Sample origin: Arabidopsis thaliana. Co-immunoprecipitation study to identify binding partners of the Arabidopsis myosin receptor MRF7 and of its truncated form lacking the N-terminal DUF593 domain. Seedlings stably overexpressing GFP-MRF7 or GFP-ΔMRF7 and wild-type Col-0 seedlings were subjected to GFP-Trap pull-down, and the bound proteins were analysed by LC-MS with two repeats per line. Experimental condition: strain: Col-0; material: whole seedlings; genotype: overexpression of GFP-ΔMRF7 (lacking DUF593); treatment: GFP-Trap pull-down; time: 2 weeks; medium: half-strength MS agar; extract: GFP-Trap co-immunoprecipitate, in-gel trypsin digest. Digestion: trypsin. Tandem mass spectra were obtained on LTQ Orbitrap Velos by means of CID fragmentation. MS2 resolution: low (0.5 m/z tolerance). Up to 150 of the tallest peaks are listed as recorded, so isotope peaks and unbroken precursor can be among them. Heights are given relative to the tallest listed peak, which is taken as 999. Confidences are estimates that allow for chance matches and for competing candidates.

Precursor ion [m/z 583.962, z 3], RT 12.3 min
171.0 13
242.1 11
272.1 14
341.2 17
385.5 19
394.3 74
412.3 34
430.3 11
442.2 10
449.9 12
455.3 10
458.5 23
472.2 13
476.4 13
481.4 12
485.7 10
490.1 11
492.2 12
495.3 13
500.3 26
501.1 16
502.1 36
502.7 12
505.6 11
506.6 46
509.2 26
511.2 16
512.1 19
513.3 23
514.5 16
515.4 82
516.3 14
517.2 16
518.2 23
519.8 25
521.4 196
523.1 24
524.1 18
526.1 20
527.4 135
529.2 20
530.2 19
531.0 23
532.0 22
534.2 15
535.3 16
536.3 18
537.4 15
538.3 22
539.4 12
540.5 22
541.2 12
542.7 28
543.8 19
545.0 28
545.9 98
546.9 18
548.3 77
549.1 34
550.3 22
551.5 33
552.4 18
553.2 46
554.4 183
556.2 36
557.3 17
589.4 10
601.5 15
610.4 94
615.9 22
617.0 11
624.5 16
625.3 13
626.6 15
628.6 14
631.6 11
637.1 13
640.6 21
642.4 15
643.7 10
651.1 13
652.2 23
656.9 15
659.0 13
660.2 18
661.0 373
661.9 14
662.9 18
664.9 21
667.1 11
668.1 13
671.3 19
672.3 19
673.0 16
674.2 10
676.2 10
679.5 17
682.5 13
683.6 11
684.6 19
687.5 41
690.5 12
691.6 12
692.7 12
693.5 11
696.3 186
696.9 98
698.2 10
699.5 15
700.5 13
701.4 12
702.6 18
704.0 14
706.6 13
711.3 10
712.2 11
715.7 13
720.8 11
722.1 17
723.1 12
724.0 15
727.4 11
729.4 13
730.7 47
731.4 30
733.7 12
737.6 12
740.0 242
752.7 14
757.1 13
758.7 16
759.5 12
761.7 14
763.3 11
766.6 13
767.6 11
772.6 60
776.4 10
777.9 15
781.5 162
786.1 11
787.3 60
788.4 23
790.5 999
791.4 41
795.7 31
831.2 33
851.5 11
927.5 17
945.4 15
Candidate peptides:
1) AVTSATESSEPTATNKR | confident, 99%
Modifications: none
Elemental formula: C70H120N22O30
Calculated mass: 1748.8541 Da
Backbone bonds with an ion: 8 of 16
Neutral mass: 1748.864 Da
Matched peaks: 412.3 is b5-H2O, 500.3 is y4-H2O, 513.3 is b6-H2O, 518.2 is y4, 527.4 is y15+++, 545.9 is y10++, 554.4 is y16-H2O+++, 610.4 is y11++, 661.0 is y12++, 696.3 is y13++, 740.0 is y14++, 781.5 is y15-H2O++, 787.3 is y7, 790.5 is y15++